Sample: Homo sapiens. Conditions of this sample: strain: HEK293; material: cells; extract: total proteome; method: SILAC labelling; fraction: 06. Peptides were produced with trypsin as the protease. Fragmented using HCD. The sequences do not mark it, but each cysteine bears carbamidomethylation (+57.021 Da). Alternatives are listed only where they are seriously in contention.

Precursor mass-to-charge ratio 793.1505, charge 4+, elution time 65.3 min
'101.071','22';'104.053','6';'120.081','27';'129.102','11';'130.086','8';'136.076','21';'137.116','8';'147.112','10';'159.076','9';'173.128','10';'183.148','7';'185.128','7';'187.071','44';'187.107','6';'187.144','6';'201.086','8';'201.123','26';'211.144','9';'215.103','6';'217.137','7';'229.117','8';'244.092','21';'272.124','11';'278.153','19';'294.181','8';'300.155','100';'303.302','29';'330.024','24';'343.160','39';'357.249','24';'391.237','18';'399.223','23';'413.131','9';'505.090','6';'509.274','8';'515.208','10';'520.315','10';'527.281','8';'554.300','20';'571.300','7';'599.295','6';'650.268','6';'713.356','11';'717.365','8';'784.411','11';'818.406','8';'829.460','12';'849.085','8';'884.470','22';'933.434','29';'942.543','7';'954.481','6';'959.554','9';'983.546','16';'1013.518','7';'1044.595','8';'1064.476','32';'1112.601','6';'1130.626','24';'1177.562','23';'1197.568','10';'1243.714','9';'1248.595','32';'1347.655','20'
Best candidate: DALVQPLTSQGVDGVQDVVALMDTYYLMK
Reliability: 0.99
Alternative assignments: nothing close
Theoretical neutral mass: 3168.5723 Da; Bond coverage: 15 of 28; Precursor neutral mass: 3168.573 Da; Residues the ladder does not order: D1-A2, P6-V18
Fragment assignments:
- 101.071: imm. Q
- 104.053: imm. M
- 129.102: y1-H2O
- 130.086: y1-NH3
- 136.076: imm. Y
- 147.112: y1
- 159.076: a2
- 183.148: internal-PL-CO
- 185.128: internal-AL
- 187.071: b2
- 187.107: internal-VD-CO
- 211.144: internal-PL
- 215.103: internal-VD
- 244.092: internal-QD
- 272.124: internal-GVD
- 278.153: y2
- 300.155: b3
- 343.160: internal-VQD
- 391.237: y3
- 399.223: b4
- 509.274: b5-H2O
- 527.281: b5
- 554.300: y4
- 717.365: y5
- 818.406: y6
- 933.434: y7
- 1064.476: y8
- 1177.562: y9
- 1248.595: y10
- 1347.655: y11